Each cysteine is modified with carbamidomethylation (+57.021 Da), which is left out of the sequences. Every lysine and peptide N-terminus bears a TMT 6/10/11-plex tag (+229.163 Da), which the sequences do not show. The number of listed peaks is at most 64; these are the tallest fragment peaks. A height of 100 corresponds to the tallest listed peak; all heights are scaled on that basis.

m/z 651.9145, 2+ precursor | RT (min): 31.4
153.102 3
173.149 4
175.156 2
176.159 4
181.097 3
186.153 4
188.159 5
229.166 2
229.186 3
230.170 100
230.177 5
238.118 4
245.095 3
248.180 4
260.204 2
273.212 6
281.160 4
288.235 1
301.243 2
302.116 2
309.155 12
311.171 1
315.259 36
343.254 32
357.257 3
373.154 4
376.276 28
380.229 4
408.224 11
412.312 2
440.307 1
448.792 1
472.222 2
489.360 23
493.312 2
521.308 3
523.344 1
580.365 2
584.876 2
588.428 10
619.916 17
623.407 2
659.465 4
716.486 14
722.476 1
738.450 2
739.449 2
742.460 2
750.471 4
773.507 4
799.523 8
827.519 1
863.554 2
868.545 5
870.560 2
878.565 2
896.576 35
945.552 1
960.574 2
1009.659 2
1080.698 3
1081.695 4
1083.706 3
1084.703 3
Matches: {"LPM[Oxidation]GAVIK": "near certain"}
Modifications: oxidation on M3 | Molecular formula: C54[13C]8H109N11[15N]2O14S | Precursor error: -0.2 ppm | Explained intensity: 70% | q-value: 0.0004 | From protein: Amine oxidase [flavin-containing] A (Maoa, P21396) | Residues: 298-305 | Protein's organism: Rattus norvegicus | Residues the ladder does not order: none
Annotation: 230.170 intact tag, 302.116 internal PM[Oxidation]G, 315.259 a1, 343.254 b1, 373.154 internal PM[Oxidation]GA, 376.276 y1, 412.312 a2, 440.307 b2, 472.222 internal PM[Oxidation]GAV, 489.360 y2, 523.344 b3-CH4SO, 580.365 b4-CH4SO, 588.428 y3, 619.916 precursor-CH4SO++, 659.465 y4, 716.486 y5, 750.471 b6-CH4SO, 799.523 y6-CH4SO, 863.554 b7-CH4SO, 896.576 y7-CH4SO, 960.574 y7

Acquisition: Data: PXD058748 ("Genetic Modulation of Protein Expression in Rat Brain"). The sample material stems from Rattus norvegicus. Experimental condition: material: whole brain. The proteins had been digested by trypsin. Which instrument and fragmentation? Orbitrap Fusion and HCD.